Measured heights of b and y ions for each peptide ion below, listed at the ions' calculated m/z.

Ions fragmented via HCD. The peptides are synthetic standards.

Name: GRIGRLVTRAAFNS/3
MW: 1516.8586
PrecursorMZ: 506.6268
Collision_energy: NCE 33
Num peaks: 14
106.050 821 y1
214.130 196 b2
220.093 277 y2
270.672 901 b5^2
327.214 148 b3
376.748 86 b7^2
427.272 82 b8^2
596.333 203 y11^2
649.894 269 b12^2
652.875 999 y12^2
706.915 192 b13^2
766.384 110 y7
865.453 144 y8
978.537 232 y9

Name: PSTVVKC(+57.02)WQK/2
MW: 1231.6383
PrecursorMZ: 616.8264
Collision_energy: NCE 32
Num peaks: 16
147.113 812 y1
185.092 317 b2
286.140 499 b3
385.208 489 b4
461.251 130 y3
474.260 133 y7^2
484.277 240 b5
524.784 568 y8^2
568.300 663 y9^2
621.281 671 y4
749.376 829 y5
848.445 999 y6
947.513 514 y7
958.482 155 b8
1048.561 478 y8
1135.593 783 y9

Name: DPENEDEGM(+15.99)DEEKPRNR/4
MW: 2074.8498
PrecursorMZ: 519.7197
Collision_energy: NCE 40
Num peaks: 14
175.119 256 y1
213.087 214 b2
271.662 102 y4^2
335.709 298 y5^2
342.130 140 b3
400.230 293 y6^2
416.531 82 y10^3
464.752 486 y7^2
522.265 999 y8^2
585.215 226 b5
595.783 170 y9^2
624.294 413 y10^2
700.242 94 b6
746.328 157 y12^2

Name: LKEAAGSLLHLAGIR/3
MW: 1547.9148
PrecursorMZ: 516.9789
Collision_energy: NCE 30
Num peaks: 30
175.119 100 y1
242.186 249 b2
288.203 17 y2
329.182 35 b7^2
333.706 206 y6^2
345.224 93 y3
371.229 150 b3
390.248 56 y7^2
416.262 238 y4
442.266 33 b4
446.790 33 y8^2
490.306 56 y9^2
510.795 90 b10^2
513.303 33 b5
518.817 222 y10^2
529.346 298 y5
554.335 315 y11^2
567.338 29 b11^2
589.854 412 y12^2
654.375 999 y13^2
657.357 39 b7
666.405 344 y6
718.423 105 y14^2
770.441 50 b8
779.489 119 y7
883.525 34 b9
892.573 44 y8
979.605 32 y9
1036.626 52 y10
1107.663 34 y11

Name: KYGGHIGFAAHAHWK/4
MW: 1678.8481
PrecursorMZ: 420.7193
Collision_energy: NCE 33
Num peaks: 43
136.074 999 immonium Y
147.113 590 y1
235.629 75 y3^2
271.148 97 y4^2
272.137 167 b5^2
333.192 837 y2
339.677 390 y5^2
357.190 127 b7^2
375.196 207 y6^2
404.209 19 b12^3
406.208 133 b4
410.714 303 y7^2
425.556 117 y11^3
430.724 153 b8^2
444.563 55 y12^3
463.571 218 y13^3
466.243 168 b9^2
470.251 550 y3
484.248 285 y8^2
501.761 88 b10^2
511.921 32 b14^3
512.759 654 y9^2
517.925 213 y14^3
541.288 737 y4
543.267 754 b5
569.301 284 y10^2
570.291 141 b11^2
605.809 50 b12^2
637.831 61 y11^2
656.352 45 b6
666.341 58 y12^2
678.347 368 y5
694.852 135 y13^2
713.373 89 b7
749.384 279 y6
820.421 303 y7
860.441 31 b8
931.478 53 b9
967.490 52 y8
1002.516 67 b10
1024.511 177 y9
1137.595 37 y10
1139.574 20 b11

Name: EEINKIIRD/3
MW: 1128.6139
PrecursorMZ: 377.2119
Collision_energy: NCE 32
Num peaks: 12
134.045 12 y1
258.661 4 y4^2
259.092 29 b2
290.146 180 y2
322.708 107 y5^2
379.730 203 y6^2
403.230 999 y3
436.272 51 y7^2
500.793 6 y8^2
516.314 830 y4
644.409 225 y5
758.452 167 y6

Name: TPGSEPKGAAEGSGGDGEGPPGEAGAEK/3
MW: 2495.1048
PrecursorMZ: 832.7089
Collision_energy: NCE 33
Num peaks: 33
147.113 56 y1
199.108 36 b2
276.155 93 y2
343.161 37 b4
347.193 29 y3
379.688 78 y8^2
404.214 189 y4
428.214 638 y9^2
456.725 89 y10^2
472.204 72 b5
475.251 229 y5
604.294 86 y6
661.315 155 y7
699.810 90 b16^2
728.321 99 b17^2
758.368 710 y8
792.842 42 b18^2
821.353 51 b19^2
855.421 812 y9
896.447 54 b10
912.442 999 y10
1012.961 50 y23^2
1025.490 72 b11
1041.485 103 y11
1098.506 236 y12
1169.543 41 b13
1213.533 49 y13
1226.565 74 b14
1270.555 75 y14
1283.586 39 b15
1398.613 49 b16
1584.677 38 b18
1641.699 57 b19

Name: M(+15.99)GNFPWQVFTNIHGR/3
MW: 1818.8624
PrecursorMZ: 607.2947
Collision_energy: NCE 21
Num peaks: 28
185.103 14 y3^2
205.064 208 b2
232.140 76 y2
298.667 21 y5^2
319.107 209 b3
349.191 62 y6^2
369.199 102 y3
422.725 181 y7^2
466.175 250 b4
472.259 99 y8^2
482.283 33 y4
536.288 67 y9^2
563.228 38 b5
596.326 92 y5
629.328 85 y10^2
677.854 999 y11^2
697.374 178 y6
749.308 35 b6
751.389 552 y12^2
794.872 41 b13^2
808.410 187 y13^2
836.921 174 y14^2
844.442 241 y7
877.366 106 b7
943.511 136 y8
976.435 73 b8
1071.569 26 y9
1123.503 15 b9

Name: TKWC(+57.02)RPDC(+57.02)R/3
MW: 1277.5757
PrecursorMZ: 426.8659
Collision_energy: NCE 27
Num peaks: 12
175.119 18 y1
230.150 49 b2
335.150 189 y2
352.169 12 y5^2
366.684 7 b5^2
416.229 17 b3
432.184 103 y6^2
472.724 19 b7^2
525.224 999 y7^2
547.229 21 y4
589.271 65 y8^2
703.330 5 y5

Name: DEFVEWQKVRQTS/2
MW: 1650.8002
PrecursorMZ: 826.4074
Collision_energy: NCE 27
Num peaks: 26
106.050 21 y1
207.098 20 y2
245.077 612 b2
335.156 66 y3
392.145 999 b3
491.214 165 b4
516.783 142 y8^2
581.304 317 y9^2
590.326 405 y5
620.256 355 b5
630.838 365 y10^2
659.333 183 b10^2
704.373 646 y11^2
718.421 476 y6
723.362 255 b11^2
768.894 354 y12^2
773.886 370 b12^2
806.336 146 b6
846.479 530 y7
934.394 62 b7
1032.558 706 y8
1062.489 21 b8
1161.601 758 y9
1260.670 152 y10
1317.659 46 b10
1407.738 29 y11